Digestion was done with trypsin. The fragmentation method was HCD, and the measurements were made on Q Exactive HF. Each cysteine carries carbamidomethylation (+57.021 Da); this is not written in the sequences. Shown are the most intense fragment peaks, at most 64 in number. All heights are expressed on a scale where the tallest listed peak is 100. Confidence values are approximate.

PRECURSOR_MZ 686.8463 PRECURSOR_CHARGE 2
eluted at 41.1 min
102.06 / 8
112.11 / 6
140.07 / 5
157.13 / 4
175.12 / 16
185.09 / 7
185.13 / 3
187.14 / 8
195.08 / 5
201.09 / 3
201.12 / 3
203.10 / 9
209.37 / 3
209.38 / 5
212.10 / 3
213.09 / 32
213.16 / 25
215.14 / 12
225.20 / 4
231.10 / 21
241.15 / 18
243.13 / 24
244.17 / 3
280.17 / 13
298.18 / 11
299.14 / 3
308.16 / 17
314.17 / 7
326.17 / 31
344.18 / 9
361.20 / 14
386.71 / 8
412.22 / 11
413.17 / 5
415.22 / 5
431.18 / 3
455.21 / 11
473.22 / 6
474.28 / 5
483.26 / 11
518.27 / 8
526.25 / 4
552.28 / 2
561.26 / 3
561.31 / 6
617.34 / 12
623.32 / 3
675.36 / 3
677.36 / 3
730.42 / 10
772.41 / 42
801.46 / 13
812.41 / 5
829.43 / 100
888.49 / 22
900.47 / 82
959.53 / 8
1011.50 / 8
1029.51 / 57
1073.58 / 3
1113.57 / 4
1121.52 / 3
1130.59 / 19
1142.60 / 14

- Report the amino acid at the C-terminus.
  Arginine, written R.

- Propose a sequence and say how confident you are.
  * ETIEAGPNSIWR: 0.99

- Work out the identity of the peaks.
  102.06 = a1, 175.12 = y1, 187.14 = internal TI-CO, 201.09 = internal EA, 201.12 = internal SI, 203.10 = a2, 212.10 = internal PN, 213.09 = b2-H2O, 215.14 = internal TI, 231.10 = b2, 243.13 = internal IE, 299.14 = internal PNS, 314.17 = internal IEA, 326.17 = b3-H2O, 344.18 = b3, 361.20 = y2, 386.71 = y6++, 412.22 = internal PNSI, 415.22 = y7++, 455.21 = b4-H2O, 473.22 = b4, 474.28 = y3, 526.25 = b5-H2O, 561.31 = y4, 675.36 = y5, 772.41 = y6, 812.41 = y7-NH3, 829.43 = y7, 900.47 = y8, 1011.50 = y9-H2O, 1029.51 = y9, 1142.60 = y10